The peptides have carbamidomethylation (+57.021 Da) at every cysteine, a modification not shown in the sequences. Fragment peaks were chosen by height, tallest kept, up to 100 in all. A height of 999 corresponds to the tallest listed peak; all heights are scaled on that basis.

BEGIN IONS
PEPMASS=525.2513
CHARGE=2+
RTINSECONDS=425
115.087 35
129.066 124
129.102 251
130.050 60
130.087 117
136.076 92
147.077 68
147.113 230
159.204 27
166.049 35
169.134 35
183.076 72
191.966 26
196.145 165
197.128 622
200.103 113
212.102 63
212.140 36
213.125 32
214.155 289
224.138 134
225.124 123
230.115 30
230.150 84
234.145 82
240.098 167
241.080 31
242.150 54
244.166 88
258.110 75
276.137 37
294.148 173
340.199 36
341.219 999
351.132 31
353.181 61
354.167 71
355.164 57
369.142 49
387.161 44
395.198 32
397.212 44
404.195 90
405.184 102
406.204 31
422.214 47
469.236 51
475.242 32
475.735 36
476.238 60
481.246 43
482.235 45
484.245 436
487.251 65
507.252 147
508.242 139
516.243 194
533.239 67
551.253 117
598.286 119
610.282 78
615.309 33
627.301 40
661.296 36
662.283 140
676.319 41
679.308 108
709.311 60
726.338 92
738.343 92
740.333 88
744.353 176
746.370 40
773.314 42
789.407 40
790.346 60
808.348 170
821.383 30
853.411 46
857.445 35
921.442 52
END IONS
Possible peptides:
  QLEQEQM[Oxidation]K: 0.99
Elemental formula: C42H72N12O17S; Calculated monoisotopic mass: 1048.4859 Da; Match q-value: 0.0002; Taxon: Escherichia coli; Order not fixed by the main ion series: none
Explained peaks: 214.16 [a2], 129.10 [y1-H2O], 147.11 [y1], 516.24 [precursor-H2O++], 744.35 [y6-CH4SO], 294.15 [y2], 808.35 [y6], 662.28 [y5-NH3], 224.14 [b2-H2O], 225.12 [b2-NH3], 551.25 [y4], 130.09 [y1-NH3], 679.31 [y5], 405.18 [y3-NH3], 738.34 [b6-H2O], 404.20 [y3-H2O], 230.15 [y2-CH4SO], 610.28 [b5-H2O], 354.17 [b3-NH3], 533.24 [y4-H2O], 487.25 [y4-CH4SO], 353.18 [b3-H2O], 790.35 [y6-H2O], 242.15 [b2], 921.44 [y7], 422.21 [y3], 481.25 [b4-H2O], 276.14 [y2-H2O], 661.30 [y5-H2O], 615.31 [y5-CH4SO]

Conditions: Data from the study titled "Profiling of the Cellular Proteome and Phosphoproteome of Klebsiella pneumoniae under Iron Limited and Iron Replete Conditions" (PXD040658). The sample derives from Escherichia coli. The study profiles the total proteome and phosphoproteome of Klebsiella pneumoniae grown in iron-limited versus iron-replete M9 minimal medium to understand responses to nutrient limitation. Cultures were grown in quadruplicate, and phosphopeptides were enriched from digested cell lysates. The protein sample was treated with trypsin for digestion. Setup: Orbitrap Exploris 240, HCD.